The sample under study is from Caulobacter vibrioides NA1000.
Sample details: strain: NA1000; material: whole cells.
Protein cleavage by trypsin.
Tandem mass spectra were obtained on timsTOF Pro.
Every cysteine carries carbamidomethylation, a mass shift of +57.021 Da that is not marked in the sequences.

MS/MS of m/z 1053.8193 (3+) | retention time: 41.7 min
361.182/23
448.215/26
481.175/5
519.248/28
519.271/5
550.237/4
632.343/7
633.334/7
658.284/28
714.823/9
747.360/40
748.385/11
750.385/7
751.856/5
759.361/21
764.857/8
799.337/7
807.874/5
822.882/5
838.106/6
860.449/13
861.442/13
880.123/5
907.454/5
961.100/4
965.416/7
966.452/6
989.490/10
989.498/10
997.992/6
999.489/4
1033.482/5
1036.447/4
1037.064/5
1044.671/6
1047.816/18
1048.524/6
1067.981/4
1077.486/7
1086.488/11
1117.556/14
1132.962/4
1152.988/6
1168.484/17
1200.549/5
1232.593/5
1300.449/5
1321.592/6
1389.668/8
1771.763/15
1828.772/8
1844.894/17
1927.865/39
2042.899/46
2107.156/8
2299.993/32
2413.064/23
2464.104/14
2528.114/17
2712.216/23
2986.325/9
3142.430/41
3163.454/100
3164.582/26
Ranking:
* YLKDDAEM[Oxidation]DAFLVDEGVDGAELDLASGER	99%
Formula: C134H207N33O53S
Theoretical neutral mass: 3158.4238 Da
Backbone bonds with an ion: 15 of 28
From protein: DNA gyrase subunit B (gyrB, B8GXQ0)
Protein positions: 562-590
Measured neutral mass: 3158.436 Da
Order not shown by the fragments: Y1-A10, V13-D14, G19-A20, G27-R29
Peak identities:
b(18)	2042.90
y(7)	747.36
b(17)	1927.87
b(21)	2299.99
y(5)	519.25
b(11)(2+)	658.28
y(4)	448.22
b(25)	2712.22
b(22)	2413.06
y(3)	361.18
y(15)(2+)	759.36
prec-18(3+)	1047.82
b(23)	2528.11
b(10)	1168.48
y(18)	1844.89
b(15)	1771.76
b(23)-64	2464.10
y(11)	1117.56
y(8)	860.45
y(9)	989.49
b(12)(2+)	714.82
b(16)	1828.77
y(6)	632.34
internal M[Oxidation]DAF	481.18
y(16)-18(2+)	807.87
y(12)	1232.59